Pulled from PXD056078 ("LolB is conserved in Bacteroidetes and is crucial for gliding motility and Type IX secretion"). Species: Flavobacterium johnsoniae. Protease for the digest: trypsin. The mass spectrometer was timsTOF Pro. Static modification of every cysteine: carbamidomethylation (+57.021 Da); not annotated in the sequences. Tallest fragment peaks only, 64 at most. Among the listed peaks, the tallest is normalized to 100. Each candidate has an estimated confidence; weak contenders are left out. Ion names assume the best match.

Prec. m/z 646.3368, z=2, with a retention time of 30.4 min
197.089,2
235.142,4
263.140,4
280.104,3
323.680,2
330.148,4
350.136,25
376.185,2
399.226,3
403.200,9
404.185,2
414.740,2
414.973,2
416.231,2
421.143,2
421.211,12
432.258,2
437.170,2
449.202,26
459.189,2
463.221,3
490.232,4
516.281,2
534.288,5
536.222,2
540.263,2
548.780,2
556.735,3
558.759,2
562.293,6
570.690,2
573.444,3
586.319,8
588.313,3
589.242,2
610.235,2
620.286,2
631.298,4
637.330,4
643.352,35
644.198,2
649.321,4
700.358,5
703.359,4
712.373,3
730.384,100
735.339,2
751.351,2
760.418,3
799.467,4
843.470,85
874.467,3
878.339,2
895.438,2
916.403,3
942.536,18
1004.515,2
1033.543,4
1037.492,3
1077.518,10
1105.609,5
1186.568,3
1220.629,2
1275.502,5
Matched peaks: int YV 263.14; b3 350.14; a4 421.21; y4 432.26; b4 449.20; b5 562.29; prec-H2O++ 637.33; y6 643.35; b6 649.32; y7-H2O 712.37; y7 730.38; y8 843.47; y9 942.54; y10 1105.61; y11 1220.63
Putative IDs:
1. ADYVISPNGISR (confidence 0.99)
Elemental formula: C56H90N16O19; Calculated monoisotopic mass: 1290.6568 Da; Mass error: +1.7 ppm; Cleavages seen: 7 of 11; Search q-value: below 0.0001; Protein's organism: Flavobacterium johnsoniae